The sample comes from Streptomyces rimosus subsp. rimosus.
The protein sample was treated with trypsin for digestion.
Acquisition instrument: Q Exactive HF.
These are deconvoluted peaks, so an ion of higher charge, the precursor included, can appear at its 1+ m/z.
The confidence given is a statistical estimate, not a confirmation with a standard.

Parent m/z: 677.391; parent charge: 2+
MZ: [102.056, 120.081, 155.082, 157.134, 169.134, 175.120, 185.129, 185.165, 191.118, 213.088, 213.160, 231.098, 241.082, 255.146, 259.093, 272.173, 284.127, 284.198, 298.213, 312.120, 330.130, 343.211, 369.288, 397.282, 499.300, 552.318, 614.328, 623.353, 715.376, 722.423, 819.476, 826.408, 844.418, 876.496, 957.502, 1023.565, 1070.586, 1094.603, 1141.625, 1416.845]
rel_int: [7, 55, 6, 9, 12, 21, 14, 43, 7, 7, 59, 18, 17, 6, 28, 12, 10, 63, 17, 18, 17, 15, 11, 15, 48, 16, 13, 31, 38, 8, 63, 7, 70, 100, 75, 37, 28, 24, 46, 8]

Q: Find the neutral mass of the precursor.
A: 1352.767 Da, i.e. (m/z − 1.00728) × 2.

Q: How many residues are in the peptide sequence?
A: 13 amino acid residues.

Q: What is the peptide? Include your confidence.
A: VLALLETDGVAPR (prob. 0.99)

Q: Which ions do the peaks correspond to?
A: Imm-E (102.056), LA-CO internal (157.134), y1 (175.120), LA internal (185.129), a2 (185.165), ET-H2O internal (213.088), b2 (213.160), ET internal (231.098), y2-NH3 (255.146), y2 (272.173), b3 (284.198), LAL internal (298.213), y3 (343.211), a4 (369.288), b4 (397.282), y5 (499.300), y6 (614.328), y7 (715.376), y8-H2O (826.408), y8 (844.418), y9 (957.502), y10 (1070.586), y11 (1141.625)